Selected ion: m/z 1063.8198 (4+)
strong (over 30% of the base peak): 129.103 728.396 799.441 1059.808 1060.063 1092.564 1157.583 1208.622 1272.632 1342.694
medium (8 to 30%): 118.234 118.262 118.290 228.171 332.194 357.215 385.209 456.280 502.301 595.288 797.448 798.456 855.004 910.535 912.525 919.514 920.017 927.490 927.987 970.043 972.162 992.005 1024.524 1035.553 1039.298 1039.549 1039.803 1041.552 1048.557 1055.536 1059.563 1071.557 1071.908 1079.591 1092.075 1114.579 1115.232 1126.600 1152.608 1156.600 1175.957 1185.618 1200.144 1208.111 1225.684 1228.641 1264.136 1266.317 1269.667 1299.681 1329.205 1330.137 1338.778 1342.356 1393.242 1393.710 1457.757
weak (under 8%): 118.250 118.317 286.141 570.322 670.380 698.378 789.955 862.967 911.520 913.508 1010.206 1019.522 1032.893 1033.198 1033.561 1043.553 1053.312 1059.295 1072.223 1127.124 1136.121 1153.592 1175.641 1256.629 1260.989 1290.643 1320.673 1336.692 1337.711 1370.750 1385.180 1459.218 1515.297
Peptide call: VKEVNQVISEVLKEIETMSLEEQQAKLDELAPEGLGQK 0.50; or VKEVNQVISEVLKEIETMSLEEQQAKLDEIAPEGLGQK 0.50
Mass alone cannot separate the I and L versions.
Observed mass: 4251.250 Da
Ions assigned (top candidate):
- 332.194: y3+
- 502.301: y5+
- 728.396: y7+
- 799.441: y8+
- 912.525: y9+
- 1041.552: y10+
- 1156.600: y11+
- 1269.667: y12+
- 862.967: y16++
- 927.490: y17++
- 992.005: y18++
- 1048.557: y19++
- 1092.075: y20++
- 1157.583: y21++
- 1208.111: y22++
- 1272.632: y23++
- 1393.710: y25++
- 1457.757: y26++
- 972.162: y26+++
- 1152.608: y31+++
- 1185.618: y32+++
- 1266.317: y34+++
- 1342.356: y36+++
- 228.171: b2+
- 357.215: b3+
- 456.280: b4+
- 570.322: b5+
- 698.378: b6+
- 797.448: b7+
- 910.535: b8+
- 1126.600: b10+
- 1225.684: b11+
- 1338.778: b12+
- 798.456: b14++
- 855.004: b15++
- 919.514: b16++
- 970.043: b17++
- 1035.553: b18++
- 1200.144: b21++
- 1032.893: b27+++
- 1175.641: b31+++
- 129.103: y1-H2O+
- 1024.524: y10-NH3+
- 1039.549: y19-H2O++
- 1264.136: y23-NH3++
- 1320.673: y24-NH3++
- 1385.180: y25-NH3++
- 789.955: b14-NH3++
- 1127.124: b20-NH3++
- 1059.295: precursor-H2O++++
- 1059.563: precursor-NH3++++
- 920.017: b16++ isotope
- 927.987: y17++ isotope
- 1059.808: precursor-NH3++++ isotope
- 1060.063: precursor-NH3++++ 2nd isotope
- 1208.622: y22++ isotope
- 1342.694: y36+++ isotope

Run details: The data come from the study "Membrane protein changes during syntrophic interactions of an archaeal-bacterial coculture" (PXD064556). Species in the dataset: Nitratidesulfovibrio vulgaris str. Hildenborough and Methanococcus maripaludis S2. Recorded for this sample: treatment: monoculture; material: whole cells; medium: CCMA medium, anaerobic, 37 °C; time: stationary phase. The peptides result from digestion with trypsin. Measured on Orbitrap Exploris 480 (HCD).